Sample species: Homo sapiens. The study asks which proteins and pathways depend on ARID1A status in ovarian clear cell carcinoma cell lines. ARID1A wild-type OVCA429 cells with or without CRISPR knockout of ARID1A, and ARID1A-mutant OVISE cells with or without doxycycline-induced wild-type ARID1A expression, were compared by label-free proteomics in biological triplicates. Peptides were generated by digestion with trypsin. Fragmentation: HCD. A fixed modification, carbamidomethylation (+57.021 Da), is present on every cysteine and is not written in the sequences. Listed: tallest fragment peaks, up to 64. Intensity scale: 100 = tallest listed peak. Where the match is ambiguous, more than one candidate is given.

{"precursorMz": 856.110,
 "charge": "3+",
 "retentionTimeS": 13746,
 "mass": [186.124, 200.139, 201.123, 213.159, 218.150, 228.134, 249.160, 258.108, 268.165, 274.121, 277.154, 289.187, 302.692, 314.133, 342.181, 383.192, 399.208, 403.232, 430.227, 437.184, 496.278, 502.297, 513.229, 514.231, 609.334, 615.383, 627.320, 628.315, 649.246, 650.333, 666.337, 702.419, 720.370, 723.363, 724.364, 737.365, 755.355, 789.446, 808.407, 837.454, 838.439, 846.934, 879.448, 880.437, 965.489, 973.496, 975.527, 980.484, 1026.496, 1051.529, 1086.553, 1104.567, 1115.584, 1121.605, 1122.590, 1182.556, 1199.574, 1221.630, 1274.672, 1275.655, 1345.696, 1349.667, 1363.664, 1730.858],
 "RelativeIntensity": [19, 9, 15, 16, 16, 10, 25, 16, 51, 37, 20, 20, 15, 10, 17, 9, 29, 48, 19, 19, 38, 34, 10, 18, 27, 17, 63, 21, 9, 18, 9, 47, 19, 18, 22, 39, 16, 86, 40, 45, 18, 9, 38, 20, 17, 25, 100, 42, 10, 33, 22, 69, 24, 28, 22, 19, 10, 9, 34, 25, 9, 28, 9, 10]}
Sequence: LDPGLMPLPDTAAGLEWSSLVNAAK
Confidence in the match: 0.99
Next best: nothing close
Theoretical neutral mass: 2565.3149 Da
Backbone bonds with an ion: 17 of 24
Precursor neutral mass: 2565.308 Da
Order not fixed by the main ion series: L1-G4, P9-A12, A24-K25
Identified fragments: y2-H2O = 200.139; a2 = 201.123; int(LV) = 213.159; y2 = 218.150; int(PGL) = 268.165; int(WS) = 274.121; y3 = 289.187; int(PDT) = 314.133; b4 = 383.192; int(PGLM) = 399.208; y4 = 403.232; b5 = 496.278; y5 = 502.297; int(PDTAAG) = 513.229; y11++ = 609.334; y6 = 615.383; b6 = 627.320; y7 = 702.419; b7 = 724.364; y8 = 789.446; y16-NH3++ = 808.407; b8 = 837.454; y9 = 975.527; y10-H2O = 1086.553; y10 = 1104.567; b12 = 1221.630; y12 = 1274.672; y13 = 1345.696; b14 = 1349.667